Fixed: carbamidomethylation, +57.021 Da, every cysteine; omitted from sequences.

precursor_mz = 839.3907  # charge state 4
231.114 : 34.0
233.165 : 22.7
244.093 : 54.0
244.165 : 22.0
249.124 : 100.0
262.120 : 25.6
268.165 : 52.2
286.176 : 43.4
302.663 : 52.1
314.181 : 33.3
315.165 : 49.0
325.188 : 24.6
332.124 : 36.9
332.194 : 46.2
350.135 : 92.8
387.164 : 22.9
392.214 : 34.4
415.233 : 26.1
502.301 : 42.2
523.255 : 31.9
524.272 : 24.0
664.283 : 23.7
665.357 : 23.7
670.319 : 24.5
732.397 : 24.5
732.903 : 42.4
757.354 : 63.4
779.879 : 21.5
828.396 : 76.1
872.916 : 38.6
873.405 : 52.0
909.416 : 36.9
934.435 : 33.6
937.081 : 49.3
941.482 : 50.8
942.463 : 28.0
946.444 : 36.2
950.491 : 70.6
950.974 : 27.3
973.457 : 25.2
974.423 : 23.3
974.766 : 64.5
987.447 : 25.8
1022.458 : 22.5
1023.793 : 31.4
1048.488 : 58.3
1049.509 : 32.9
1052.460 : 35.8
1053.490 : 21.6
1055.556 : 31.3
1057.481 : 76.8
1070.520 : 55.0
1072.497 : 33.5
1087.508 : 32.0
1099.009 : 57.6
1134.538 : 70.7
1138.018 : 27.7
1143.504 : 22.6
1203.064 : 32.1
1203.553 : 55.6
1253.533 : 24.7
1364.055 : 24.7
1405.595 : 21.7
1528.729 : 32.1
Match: AITFIDECHATGFFGETGRGTEEYYGLQGK
Conf.: 90%
Other candidates: -
PTMs: only the fixed ones
Share of listed intensity explained: 35%
Protein's organism: Echinococcus multilocularis
Precursor neutral mass: 3353.534 Da
Order not shown by the fragments: A1-I2, D6-C8, G12-F13, G15-E16, T17-Y24, G26-L27, Q28-K30
Annotation:
y(3)	332.194
y(5)	502.301
y(6)	665.357
y(14)²⁺	779.879
y(16)²⁺	872.916
y(17)²⁺	946.444
y(19)²⁺	1048.488
y(20)²⁺	1099.009
y(21)²⁺	1134.538
y(22)²⁺	1203.064
y(25)³⁺	937.081
y(26)³⁺	974.766
y(27)³⁺	1023.793
y(28)³⁺	1057.481
b(3)	286.176
b(9)	1087.508
y(3)-H2O	314.181
y(3)-NH3	315.165
b(3)-H2O	268.165
b(4)-H2O	415.233

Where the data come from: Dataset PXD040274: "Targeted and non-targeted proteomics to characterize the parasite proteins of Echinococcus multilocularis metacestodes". The specimen is from Echinococcus multilocularis. Recorded for this sample: material: metacestode vesicle tissue; method: nanoLC C18, Q Exactive, data-dependent label-free. Enzymatic digestion was performed using trypsin. Fragmentation method: HCD.